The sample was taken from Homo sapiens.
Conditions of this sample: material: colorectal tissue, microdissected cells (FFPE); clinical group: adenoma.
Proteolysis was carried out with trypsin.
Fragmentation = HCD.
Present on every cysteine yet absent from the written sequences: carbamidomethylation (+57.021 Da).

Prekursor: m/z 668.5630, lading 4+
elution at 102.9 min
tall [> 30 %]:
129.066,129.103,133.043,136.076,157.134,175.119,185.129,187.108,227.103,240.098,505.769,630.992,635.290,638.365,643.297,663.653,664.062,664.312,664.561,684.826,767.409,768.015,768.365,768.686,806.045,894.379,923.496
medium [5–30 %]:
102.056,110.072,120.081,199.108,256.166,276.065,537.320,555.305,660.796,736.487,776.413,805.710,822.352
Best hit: QQIDELRDSDSVCDSGVETSFRK
Posterior probability: 90%
Monoisotopic mass: 2670.2191 Da
Error: +1.4 ppm
Share of listed intensity explained: 65%
Backbone bonds with an ion: 8 of 22
Protein: Nuclear factor NF-kappa-B p105 subunit (NFKB1, P19838)
Location: 913-935
Protein's organism: Homo sapiens
Neutral mass: 2670.223 Da
Peak annotations: {"imm. E": 102.056, "imm. F": 120.081, "y1-H2O": 129.103, "imm. C(cam)": 133.043, "internal SV": 187.108, "b2-NH3": 240.098, "internal CD": 276.065, "y9^2": 505.769, "y4": 537.320, "b11-H2O^2": 635.290, "y5": 638.365, "y11^2": 643.297, "precursor-H2O^4": 664.062, "precursor-NH3^4": 664.312, "precursor-NH3^4 iso1": 664.561, "b12-H2O^2": 684.826, "y6": 767.409, "y20^3": 768.015, "y21^3": 805.710, "y21^3 iso1": 806.045, "b14-H2O^2": 822.352, "b16-H2O^2": 894.379, "y8": 923.496}